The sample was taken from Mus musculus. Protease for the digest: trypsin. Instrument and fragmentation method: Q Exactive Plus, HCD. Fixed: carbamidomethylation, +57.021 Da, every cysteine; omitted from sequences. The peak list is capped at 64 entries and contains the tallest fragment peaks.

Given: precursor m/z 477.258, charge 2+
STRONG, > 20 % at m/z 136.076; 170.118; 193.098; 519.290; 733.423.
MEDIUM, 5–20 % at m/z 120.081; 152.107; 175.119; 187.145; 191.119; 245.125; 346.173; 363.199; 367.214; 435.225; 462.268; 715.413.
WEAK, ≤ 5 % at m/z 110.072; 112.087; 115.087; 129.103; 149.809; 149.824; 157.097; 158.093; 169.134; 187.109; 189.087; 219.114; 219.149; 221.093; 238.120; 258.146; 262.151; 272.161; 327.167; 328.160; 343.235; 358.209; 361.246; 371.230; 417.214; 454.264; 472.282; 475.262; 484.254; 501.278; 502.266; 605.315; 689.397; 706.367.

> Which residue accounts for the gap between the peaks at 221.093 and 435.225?
Subtraction gives 214.132, which matches the residue mass of lysine (K) with hydroxyisobutyrylation (214.132).

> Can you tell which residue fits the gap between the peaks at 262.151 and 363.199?
The residue mass of threonine (T) is 101.048, which matches the gap of 101.048.

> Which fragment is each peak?
175.119	y1+
262.151	y2+
363.199	y3+
462.268	y4+
519.290	y5+
733.423	y6+
367.214	y6++
221.093	b2+
435.225	b3+
158.093	y1-NH3+
245.125	y2-NH3+
346.173	y3-NH3+
501.278	y5-H2O+
502.266	y5-NH3+
715.413	y6-H2O+
358.209	y6-H2O++
417.214	b3-H2O+
193.098	a2+
129.103	int(GV-CO)
157.097	int(GV)
189.087	int(TS)
258.146	int(GVT)
272.161	int(K[hydroxyisobutyryl]G)
371.230	int(K[hydroxyisobutyryl]GV)
112.087	imm. R-NH3
136.076	imm. Y

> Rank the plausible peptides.
GYK[hydroxyisobutyryl]GVTSR, high, 90%

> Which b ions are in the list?
b2 and b3.

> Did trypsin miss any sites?
None.